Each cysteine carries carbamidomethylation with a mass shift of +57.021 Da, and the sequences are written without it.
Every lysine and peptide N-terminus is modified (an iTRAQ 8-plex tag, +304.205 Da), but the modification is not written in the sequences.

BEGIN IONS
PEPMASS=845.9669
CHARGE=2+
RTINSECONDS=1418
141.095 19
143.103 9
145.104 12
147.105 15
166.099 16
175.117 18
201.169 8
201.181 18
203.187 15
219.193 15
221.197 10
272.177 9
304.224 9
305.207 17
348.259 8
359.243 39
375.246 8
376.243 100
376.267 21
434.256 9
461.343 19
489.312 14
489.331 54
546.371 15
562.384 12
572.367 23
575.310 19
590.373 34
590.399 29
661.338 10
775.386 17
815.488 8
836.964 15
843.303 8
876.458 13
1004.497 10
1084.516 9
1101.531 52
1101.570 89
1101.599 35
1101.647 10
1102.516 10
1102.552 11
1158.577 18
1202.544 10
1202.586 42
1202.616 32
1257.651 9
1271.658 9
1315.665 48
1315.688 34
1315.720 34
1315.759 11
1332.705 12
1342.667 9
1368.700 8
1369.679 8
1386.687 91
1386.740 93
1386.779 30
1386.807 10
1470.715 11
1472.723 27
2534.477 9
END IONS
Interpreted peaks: 175.12 is y(1) | 359.24 is y(3) | 575.31 is y(5) | 775.39 is y(7) | 876.46 is y(8) | 1004.50 is y(9) | 1101.57 is y(10) | 1202.62 is y(11) | 1315.69 is y(12) | 376.24 is b(1) | 489.33 is b(2) | 590.37 is b(3) | 815.49 is b(5) | 1332.71 is b(10) | 1084.52 is y(10)-NH3 | 572.37 is b(3)-H2O | 1315.67 is b(10)-NH3 | 1386.69 is b(11)-NH3 | 348.26 is a(1) | 461.34 is a(2) | 562.38 is a(3) | 836.96 is precursor-H2O^2+
First choice: ALTPQTAETDAIR [99%]
Elemental formula: C65[13C]7H123N20[15N]O25
Theoretical neutral mass: 1689.9204 Da
Precursor error: -0.7 ppm
Intensity explained: 49%
Bonds covered: 9 of 12
Species: Felis catus
Residues the ladder does not order: A7-E8, T9-D10, A11-I12

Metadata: This sample is of Felis catus origin. Sample details: time: 7 days post-infection. Protein digestion was performed with trypsin. Run on TripleTOF 5600.